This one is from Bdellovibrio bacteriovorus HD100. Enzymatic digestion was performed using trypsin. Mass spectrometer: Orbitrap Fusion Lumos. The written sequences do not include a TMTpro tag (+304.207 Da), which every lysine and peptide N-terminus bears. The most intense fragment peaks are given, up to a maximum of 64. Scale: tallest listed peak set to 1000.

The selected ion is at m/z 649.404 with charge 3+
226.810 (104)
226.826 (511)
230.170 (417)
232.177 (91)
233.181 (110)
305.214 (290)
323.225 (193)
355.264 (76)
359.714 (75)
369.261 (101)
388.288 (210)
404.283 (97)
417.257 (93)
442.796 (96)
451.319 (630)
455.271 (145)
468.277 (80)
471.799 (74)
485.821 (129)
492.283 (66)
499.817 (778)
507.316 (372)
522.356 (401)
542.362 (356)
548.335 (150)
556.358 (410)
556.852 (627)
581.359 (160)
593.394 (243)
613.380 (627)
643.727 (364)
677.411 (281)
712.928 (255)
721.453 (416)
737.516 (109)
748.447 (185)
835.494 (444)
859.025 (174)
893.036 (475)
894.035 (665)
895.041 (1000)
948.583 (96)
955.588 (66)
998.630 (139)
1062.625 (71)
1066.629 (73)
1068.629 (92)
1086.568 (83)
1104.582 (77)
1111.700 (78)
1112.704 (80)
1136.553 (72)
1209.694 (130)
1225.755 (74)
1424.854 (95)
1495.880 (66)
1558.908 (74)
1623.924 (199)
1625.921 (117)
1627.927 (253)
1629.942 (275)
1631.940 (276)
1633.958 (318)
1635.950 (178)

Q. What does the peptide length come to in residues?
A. Peptide length = 10 residues.

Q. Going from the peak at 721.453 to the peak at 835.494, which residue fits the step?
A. Gap of 114.041 observed, consistent with residue mass 114.043 for asparagine (N).

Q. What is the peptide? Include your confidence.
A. KFNINAGAAK
Estimated probability: 0.99
Other possibilities: n/a

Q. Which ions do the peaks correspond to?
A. 499.817 is b3^2+ | 451.319 is y1 | 613.380 is b5^2+ | 835.494 is y6 | 721.453 is y5 | 556.358 is b4^2+ | 522.356 is y2 | 643.727 is prec-NH3^3+ | 305.214 is cleaved tag | 677.411 is b7^2+ | 712.928 is b8^2+ | 593.394 is y3 | 748.447 is b9^2+ | 998.630 is b3 | 1209.694 is y9 | 737.516 is b1 | 369.261 is b1^2+ | 442.796 is b2^2+ | 948.583 is y7 | 1424.854 is b8 | 1225.755 is b5 | 1062.625 is y8 | 1495.880 is b9

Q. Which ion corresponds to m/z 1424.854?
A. Identity of m/z 1424.854: b8 - the first 8 residues (KFNINAGA), charge 1+.

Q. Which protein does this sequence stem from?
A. Zinc protease (Bd3869, Q6MGQ5), residues 446 to 455.